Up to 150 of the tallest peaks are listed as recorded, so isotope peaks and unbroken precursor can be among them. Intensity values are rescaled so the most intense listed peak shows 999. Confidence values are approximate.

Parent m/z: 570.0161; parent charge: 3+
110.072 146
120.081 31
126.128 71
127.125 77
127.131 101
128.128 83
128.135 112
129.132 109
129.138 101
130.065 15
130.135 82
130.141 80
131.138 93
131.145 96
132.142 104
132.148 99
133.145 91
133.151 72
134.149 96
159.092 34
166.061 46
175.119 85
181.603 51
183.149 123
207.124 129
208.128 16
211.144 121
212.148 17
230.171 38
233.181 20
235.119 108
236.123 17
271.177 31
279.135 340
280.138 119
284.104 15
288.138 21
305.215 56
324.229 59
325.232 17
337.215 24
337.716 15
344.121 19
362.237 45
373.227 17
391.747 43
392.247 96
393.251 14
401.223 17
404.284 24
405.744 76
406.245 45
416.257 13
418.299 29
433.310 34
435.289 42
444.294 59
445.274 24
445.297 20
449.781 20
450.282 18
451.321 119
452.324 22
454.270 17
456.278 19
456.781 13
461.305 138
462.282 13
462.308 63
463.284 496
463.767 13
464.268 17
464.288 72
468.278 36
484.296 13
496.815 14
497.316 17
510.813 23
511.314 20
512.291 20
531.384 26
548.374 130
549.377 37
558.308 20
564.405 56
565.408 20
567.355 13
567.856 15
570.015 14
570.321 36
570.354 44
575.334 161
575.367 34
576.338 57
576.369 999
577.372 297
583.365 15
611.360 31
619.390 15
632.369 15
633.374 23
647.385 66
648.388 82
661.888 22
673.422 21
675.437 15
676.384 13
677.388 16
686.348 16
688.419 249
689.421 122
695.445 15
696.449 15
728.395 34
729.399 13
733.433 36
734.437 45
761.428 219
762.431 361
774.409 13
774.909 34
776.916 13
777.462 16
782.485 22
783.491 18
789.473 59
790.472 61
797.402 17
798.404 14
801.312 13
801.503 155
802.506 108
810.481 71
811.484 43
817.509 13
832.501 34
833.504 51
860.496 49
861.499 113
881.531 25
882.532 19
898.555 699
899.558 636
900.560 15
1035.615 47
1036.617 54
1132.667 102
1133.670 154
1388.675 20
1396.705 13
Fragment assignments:
ion	m/z
y1 +R	175.119
y4 +GVI	444.294
y5 +M	575.334
y6 +I	688.419
y7 +L	801.503
y8 +P	898.555
y8++	449.781
y9 +H	1035.615
y10 +P	1132.667
b1 +(+304.21)-S	392.247
b2 +A	463.284
b3 +I	576.369
b4 +P	673.422
b5 +H	810.481
b5++	405.744
b6++ +P	454.270
b7++ +L	510.813
b8++ +I	567.355
y2-NH3	271.177
y5-NH3	558.308
y8-NH3	881.531
b2-H2O	445.274
a2	435.289
a3	548.374
a5	782.485
prec+++	570.015
IP-CO internal	183.149
PH-CO internal	207.124
IP internal	211.144
PH internal	235.119
MGV internal	288.138
PLI internal	324.229
IMGV internal	401.223
PLIMG internal	512.291
PLIMGV internal	611.360
H immonium	110.072
whole tag	305.215
tag reporter	126.128
tag reporter	127.125
tag reporter	127.131
tag reporter	128.128
tag reporter	128.135
tag reporter	129.132
tag reporter	129.138
tag reporter	130.135
tag reporter	130.141
tag reporter	131.138
tag reporter	131.145
tag reporter	132.142
tag reporter	132.148
tag reporter	133.145
tag reporter	133.151
tag reporter	134.149
PH-CO internal iso1	208.128
IP internal iso1	212.148
PH internal iso1	236.123
PLI internal iso1	325.232
b1 iso1	393.251
b5++ iso1	406.245
y4 iso1	445.297
y8++ iso1	450.282
b2 iso1	464.288
b7++ iso1	511.314
a3 iso1	549.377
b8++ iso1	567.856
y5 iso1	576.338
b3 iso1	577.372
y6 iso1	689.421
a5 iso1	783.491
y7 iso1	802.506
b5 iso1	811.484
y8-NH3 iso1	882.532
y8 iso1	899.558
y8 iso2	900.560
y9 iso1	1036.617
Putative peptide: (+304.21)-SAIPHPLIMGVIR
Est. probability: 99%
Modified residues: a TMTpro tag on the N-terminus | Elemental formula: C72[13C]7H135N19[15N]2O18S | Intensity explained: 69% | Protein: COP9 signalosome complex subunit 2 (Cops2, P61202) | Residues: 226-238 | Organism: Mus musculus | Order taken from the database: G10-I12

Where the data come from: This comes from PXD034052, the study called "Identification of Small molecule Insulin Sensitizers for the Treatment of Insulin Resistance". The sample analysed here came from Mus musculus. Sample conditions: multiplex: pooled TMTpro-16plex channels of mixed experimental conditions. Enzyme used for proteolysis: trypsin. Acquired on Orbitrap Eclipse with HCD.